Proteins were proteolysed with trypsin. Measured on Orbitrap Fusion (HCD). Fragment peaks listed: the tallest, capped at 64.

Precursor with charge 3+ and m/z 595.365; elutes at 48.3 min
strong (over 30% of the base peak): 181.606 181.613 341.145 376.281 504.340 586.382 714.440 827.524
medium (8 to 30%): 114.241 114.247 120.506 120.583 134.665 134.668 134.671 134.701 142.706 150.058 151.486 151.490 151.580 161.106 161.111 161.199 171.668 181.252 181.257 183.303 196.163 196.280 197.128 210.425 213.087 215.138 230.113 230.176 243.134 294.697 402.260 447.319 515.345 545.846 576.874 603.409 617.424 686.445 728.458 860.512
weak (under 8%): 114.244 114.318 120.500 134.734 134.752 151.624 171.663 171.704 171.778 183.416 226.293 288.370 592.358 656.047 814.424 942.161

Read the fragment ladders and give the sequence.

Precursor record: m/z 595.365 | charge 3+ | neutral mass 1783.073 Da.

For the y series, read from the C-terminus and start from water plus a proton (19.018):
y1 376.281: +357.263 = K(+229.16)
y2 447.319: +71.038 = A
y3 504.340: +57.021 = G
y4 617.424: +113.084 = L/I
y6 860.512: +243.088 = a gap that fits D + Q, or E + N, or G + W (order open)
What remains between the final y ion and the whole peptide (MH+)? 923.57 = residues not identified by this step

b ions in order from the N-terminus, measured from a proton (1.007):
b2 402.260: +401.253 = a gap that fits A + T, after taking off the terminal +229.16 (order open)
b3 515.345: +113.085 = L/I
b4 586.382: +71.037 = A
b5 714.440: +128.058 = Q
b6 827.524: +113.084 = L/I

The complement of y 860.512 lies 97.05 from b 827.524: P

Sequence with mass gaps: [gap 401.253]LAQLP[gap 243.088]LGAK(+229.16). Any L could be I.

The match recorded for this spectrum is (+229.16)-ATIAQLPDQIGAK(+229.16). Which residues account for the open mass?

401.253 Da is (+229.16)-AT, whose residues add up to 401.248.
243.088 Da is DQ, whose residues add up to 243.086.
Calculated mass 1783.061 Da; observed 1783.073 Da.

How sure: almost certain
Assigned peaks:
y1 376.281
b2 402.260
y2 447.319
y3 504.340
b3 515.345
b4 586.382
y4 617.424
a5 686.445
b5 714.440
y5-NH3 728.458
b6 827.524
y6 860.512